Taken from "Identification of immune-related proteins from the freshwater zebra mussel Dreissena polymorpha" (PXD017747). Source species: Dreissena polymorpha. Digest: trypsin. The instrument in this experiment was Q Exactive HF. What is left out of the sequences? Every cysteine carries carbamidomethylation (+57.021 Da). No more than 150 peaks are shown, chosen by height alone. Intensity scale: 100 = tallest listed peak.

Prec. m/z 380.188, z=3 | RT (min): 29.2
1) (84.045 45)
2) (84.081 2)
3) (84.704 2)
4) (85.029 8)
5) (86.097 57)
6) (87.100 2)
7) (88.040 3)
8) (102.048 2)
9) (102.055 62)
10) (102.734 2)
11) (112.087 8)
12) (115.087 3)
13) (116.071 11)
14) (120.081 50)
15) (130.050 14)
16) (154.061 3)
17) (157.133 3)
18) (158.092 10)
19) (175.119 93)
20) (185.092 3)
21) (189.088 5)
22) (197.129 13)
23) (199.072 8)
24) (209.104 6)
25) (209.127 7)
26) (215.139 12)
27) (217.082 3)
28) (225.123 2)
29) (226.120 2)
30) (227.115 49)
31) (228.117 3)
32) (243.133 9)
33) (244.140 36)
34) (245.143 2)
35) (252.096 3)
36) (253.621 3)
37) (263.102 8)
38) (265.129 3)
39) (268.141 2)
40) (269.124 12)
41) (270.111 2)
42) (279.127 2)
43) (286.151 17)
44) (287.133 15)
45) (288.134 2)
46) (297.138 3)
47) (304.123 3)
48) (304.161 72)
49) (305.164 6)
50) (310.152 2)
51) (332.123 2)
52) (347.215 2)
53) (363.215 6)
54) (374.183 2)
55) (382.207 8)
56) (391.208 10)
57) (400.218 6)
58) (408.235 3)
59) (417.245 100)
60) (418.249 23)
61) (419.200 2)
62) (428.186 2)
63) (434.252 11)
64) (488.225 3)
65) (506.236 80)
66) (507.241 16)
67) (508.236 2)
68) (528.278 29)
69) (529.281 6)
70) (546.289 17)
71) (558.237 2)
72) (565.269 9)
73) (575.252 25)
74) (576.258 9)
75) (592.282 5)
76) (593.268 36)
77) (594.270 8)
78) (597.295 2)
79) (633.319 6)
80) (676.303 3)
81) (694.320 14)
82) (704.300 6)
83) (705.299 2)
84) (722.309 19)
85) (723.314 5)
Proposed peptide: SRFDSELER [0.99]
Modified residues: none | Theoretical neutral mass: 1137.5415 Da | Cleavages seen: 7 of 8 | Measured neutral mass: 1137.542 Da
Peak labels: {"175.119": "y1", "304.161": "y2", "417.245": "y3", "209.127": "y3 2+", "546.289": "y4", "633.319": "y5", "244.140": "b2", "391.208": "b3", "506.236": "b4", "253.621": "b4 2+", "593.268": "b5", "297.138": "b5 2+", "722.309": "b6", "158.092": "y1-NH3", "286.151": "y2-H2O", "287.133": "y2-NH3", "400.218": "y3-NH3", "528.278": "y4-H2O", "227.115": "b2-NH3", "488.225": "b4-H2O", "575.252": "b5-H2O", "704.300": "b6-H2O", "363.215": "a3", "565.269": "a5", "694.320": "a6", "374.183": "precursor-H2O 3+", "189.088": "int. SE-CO", "199.072": "int. SE-H2O", "215.139": "int. EL-CO", "217.082": "int. SE", "225.123": "int. EL-H2O", "243.133": "int. EL", "263.102": "int. FD", "419.200": "int. RFD", "84.045": "Imm-E-H2O", "86.097": "Imm-L/I", "88.040": "Imm-D", "102.055": "Imm-E", "112.087": "Imm-R-NH3", "120.081": "Imm-F", "87.100": "Imm-L/I isotope", "228.117": "b2-NH3 isotope", "245.143": "b2 isotope", "288.134": "y2-NH3 isotope", "305.164": "y2 isotope", "418.249": "y3 isotope", "507.241": "b4 isotope", "529.281": "y4-H2O isotope", "576.258": "b5-H2O isotope", "594.270": "b5 isotope", "705.299": "b6-H2O isotope", "723.314": "b6 isotope"}